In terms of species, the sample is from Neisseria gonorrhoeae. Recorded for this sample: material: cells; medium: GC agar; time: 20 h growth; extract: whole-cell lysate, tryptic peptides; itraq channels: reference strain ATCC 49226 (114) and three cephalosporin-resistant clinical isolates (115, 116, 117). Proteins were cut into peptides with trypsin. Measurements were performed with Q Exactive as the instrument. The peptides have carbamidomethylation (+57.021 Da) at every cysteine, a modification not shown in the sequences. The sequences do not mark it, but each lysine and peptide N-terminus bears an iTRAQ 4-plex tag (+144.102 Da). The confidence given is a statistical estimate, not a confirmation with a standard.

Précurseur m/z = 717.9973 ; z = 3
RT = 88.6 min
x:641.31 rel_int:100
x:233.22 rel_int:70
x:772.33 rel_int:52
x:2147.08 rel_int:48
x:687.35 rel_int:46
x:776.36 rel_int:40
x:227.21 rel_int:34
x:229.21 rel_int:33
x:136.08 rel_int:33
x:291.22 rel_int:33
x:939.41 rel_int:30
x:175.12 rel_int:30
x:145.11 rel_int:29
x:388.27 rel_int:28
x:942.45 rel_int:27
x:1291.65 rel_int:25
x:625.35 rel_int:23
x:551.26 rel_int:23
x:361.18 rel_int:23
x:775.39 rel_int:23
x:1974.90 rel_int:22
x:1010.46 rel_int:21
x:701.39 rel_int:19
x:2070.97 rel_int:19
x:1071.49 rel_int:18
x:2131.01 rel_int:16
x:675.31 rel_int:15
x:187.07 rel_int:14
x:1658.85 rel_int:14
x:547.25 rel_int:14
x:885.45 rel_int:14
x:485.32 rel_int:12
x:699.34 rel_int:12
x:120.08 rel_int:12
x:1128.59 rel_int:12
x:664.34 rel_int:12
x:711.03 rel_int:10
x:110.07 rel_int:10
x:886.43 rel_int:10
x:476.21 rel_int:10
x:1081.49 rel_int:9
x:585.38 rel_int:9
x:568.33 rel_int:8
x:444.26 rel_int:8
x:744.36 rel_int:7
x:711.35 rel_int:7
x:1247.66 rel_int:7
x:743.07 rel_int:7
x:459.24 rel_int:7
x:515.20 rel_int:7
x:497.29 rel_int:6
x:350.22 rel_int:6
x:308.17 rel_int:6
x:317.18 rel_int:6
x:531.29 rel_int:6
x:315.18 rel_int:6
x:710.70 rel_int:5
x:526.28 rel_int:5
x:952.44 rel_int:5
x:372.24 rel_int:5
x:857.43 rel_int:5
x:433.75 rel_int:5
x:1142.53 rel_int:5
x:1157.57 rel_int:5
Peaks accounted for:
m/z 175.12: y1+ +R
m/z 361.18: y3+ +AD
m/z 476.21: y4+ +D
m/z 547.25: y5+ +A
m/z 675.31: y6+ +Q
m/z 776.36: y7+ +T
m/z 939.41: y8+ +Y
m/z 1010.46: y9+ +A
m/z 1081.49: y10+ +A
m/z 526.28: b3+ +FSF
m/z 641.31: b4+ +D
m/z 942.45: b7+ +MLG
m/z 1071.49: b8+ +E
m/z 1142.53: b9+ +A
m/z 120.08: Imm-F
m/z 136.08: Imm-Y
m/z 145.11: intact tag
Leading candidate: FSFDMLGEAAYTQADADR (near certain)
PTMs: only the fixed ones
Elemental formula: C91[13C]3H138N23[15N]O32S
Monoisotopic mass: 2150.9701 Da
Mass error: +0.0 ppm
Explained intensity: 35%
Bonds covered: 12 of 17
Observed mass: 2150.970 Da
Order not shown by the fragments: F1-F3, M5-G7, A16-D17